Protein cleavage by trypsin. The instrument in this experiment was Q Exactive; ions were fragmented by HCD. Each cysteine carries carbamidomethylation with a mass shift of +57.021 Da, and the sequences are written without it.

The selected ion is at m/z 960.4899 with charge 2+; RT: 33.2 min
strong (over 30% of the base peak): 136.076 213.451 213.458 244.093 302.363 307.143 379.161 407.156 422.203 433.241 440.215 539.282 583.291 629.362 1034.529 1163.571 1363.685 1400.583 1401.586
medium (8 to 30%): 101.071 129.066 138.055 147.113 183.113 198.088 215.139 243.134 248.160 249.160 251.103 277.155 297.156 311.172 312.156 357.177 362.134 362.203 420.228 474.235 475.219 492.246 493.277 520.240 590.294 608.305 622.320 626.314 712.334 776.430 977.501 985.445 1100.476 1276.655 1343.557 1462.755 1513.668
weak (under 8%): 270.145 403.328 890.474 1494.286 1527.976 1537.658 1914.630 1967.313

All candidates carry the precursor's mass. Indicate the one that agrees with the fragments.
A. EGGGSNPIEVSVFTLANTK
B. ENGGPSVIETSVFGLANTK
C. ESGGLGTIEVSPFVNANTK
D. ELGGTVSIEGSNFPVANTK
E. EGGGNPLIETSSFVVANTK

D fits best. For the b and y ions, the match counts are 6 for A, 5 for B, 6 for C, 15 for D and 5 for E.

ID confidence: 0.99
Labelled peaks: 629.362 y6, 1163.571 y11, 1363.685 y13, 1034.529 y10, 440.215 b5-H2O, 433.241 y4, 539.282 b6-H2O, 362.203 y3, 1276.655 y12, 626.314 b7-H2O, 147.113 y1, 243.134 b2, 215.139 a2, 776.430 y7, 357.177 b4, 248.160 y2, 1462.755 y14, 977.501 y9, 890.474 y8